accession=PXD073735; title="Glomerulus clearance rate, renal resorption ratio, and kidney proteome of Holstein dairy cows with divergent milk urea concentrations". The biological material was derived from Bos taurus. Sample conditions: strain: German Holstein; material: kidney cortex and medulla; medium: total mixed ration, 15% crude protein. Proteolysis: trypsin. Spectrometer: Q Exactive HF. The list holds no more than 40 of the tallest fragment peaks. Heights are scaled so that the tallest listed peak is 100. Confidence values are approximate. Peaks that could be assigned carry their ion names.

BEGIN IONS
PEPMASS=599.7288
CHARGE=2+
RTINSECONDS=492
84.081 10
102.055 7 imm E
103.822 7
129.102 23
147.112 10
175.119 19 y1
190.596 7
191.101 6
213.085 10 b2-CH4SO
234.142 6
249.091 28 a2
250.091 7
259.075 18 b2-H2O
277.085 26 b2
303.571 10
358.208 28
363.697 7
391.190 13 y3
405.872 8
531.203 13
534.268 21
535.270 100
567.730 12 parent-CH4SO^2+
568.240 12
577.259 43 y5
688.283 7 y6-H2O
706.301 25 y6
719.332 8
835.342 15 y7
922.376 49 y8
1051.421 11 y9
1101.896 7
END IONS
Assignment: M[+15.9949]ESEEGEESR 0.99
Modifications: oxidation on M1; Precursor mass error: -2.1 ppm; Cleavages seen: 7 of 9; Measured neutral mass: 1197.443 Da